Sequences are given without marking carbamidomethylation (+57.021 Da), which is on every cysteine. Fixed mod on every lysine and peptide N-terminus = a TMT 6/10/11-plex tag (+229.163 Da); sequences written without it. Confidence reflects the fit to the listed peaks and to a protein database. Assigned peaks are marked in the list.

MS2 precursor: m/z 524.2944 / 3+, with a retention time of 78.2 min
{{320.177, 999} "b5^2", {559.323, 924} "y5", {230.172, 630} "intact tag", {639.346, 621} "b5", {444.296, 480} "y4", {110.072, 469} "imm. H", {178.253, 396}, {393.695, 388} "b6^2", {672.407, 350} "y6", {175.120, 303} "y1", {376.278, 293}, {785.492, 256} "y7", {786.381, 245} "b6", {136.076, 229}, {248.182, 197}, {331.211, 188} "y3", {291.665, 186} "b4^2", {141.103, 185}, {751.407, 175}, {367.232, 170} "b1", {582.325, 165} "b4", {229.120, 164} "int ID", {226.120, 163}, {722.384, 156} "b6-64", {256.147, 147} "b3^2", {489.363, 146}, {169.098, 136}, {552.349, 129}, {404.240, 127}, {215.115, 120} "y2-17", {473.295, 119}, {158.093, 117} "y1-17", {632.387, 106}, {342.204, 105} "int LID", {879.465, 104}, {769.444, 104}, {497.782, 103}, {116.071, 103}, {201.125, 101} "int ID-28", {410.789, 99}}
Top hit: HSGAGM[Oxidation]LIDIVGR
Match probability: 99%
Modifications: oxidation on M6 | Molecular formula: C64[13C]4H116N19[15N]O20S | Precursor error: +7.2 ppm | Bonds covered: 10 of 12 | Precursor neutral mass: 1569.861 Da

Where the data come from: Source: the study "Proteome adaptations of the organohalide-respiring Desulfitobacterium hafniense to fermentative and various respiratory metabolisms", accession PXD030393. Biological source: Desulfitobacterium hafniense DCB-2. The protease used was trypsin. The spectra come from Orbitrap Fusion Lumos, and fragmentation was by HCD.